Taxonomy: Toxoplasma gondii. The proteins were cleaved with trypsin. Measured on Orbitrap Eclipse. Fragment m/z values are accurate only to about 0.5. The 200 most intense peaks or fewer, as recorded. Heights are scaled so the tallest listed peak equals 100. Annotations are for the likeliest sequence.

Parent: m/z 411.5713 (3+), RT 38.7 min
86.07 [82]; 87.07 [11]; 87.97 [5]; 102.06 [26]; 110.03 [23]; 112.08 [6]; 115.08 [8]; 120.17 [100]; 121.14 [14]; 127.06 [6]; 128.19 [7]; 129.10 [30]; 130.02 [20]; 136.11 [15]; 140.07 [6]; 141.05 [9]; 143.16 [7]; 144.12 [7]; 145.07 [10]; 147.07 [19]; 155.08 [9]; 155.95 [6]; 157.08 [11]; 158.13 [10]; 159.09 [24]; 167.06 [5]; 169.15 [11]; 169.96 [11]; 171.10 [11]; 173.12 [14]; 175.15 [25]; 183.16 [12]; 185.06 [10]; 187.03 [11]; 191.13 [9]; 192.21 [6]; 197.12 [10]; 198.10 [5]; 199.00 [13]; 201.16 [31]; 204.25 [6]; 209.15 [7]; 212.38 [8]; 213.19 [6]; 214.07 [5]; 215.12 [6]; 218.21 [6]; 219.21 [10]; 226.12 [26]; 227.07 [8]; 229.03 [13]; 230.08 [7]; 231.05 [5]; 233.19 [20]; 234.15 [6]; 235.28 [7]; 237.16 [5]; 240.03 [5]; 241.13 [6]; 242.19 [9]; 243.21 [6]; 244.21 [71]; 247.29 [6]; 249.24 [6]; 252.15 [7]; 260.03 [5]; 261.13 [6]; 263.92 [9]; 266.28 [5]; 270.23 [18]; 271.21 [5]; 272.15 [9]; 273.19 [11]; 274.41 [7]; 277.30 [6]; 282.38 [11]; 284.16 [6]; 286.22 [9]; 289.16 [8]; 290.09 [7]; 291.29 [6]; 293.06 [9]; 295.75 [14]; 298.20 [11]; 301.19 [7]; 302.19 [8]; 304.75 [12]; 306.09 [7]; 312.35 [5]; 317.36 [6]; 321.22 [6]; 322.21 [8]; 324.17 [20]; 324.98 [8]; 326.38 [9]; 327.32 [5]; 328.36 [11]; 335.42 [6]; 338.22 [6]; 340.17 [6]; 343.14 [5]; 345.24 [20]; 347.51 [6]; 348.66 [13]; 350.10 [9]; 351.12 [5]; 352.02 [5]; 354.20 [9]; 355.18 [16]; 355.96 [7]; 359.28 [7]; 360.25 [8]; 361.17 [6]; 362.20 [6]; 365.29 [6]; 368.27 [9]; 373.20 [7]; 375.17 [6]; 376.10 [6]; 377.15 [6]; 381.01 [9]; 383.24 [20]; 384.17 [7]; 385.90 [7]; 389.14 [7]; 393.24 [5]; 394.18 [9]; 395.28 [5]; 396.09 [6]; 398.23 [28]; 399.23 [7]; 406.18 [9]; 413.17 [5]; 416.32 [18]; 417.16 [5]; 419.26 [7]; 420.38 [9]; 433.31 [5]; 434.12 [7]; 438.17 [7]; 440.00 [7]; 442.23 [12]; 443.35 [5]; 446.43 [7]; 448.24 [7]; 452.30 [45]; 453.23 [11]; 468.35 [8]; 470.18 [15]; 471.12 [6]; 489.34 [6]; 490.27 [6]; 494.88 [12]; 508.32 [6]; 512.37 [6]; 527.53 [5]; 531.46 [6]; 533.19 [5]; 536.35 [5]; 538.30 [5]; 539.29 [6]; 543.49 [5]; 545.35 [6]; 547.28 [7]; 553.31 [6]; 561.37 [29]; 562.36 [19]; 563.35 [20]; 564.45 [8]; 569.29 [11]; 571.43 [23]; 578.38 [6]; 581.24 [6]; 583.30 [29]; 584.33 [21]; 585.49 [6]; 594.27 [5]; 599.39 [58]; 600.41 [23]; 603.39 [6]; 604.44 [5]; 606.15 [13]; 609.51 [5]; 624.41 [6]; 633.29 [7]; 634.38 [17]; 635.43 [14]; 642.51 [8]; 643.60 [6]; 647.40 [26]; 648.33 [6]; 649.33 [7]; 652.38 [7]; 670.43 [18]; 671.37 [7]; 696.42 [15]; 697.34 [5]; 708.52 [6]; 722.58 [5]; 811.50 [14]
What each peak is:
120.17,Imm-F
86.07,Imm-L/I
244.21,y2
599.39,b5
452.30,b4-H2O
129.10,a1 or y1-H2O
398.23,y4-H2O
600.41,b5 iso1
383.24,b3
563.35,y5
345.24,y3
147.07,y1
270.23,b2
416.32,y4
670.43,b6
634.38,y6
453.23,b4-H2O iso1
282.38,y5++
242.19,a2
564.45,y5 iso1
384.17,b3 iso1
671.37,b6 iso1
417.16,y4 iso1
Candidate peptides:
1. RLLSEAFATPK, 99%
Mods: none | Formula: C56H93N15O16 | Mass error: -0.3 ppm | Bonds covered: 8 of 10 | Source protein: Helicase associated domain (Ha2) protein (TGME49_318440, A0A125YMN8) | Position in protein: 1678-1688 | Order not fixed by the main ion series: R1-L2, S4-E5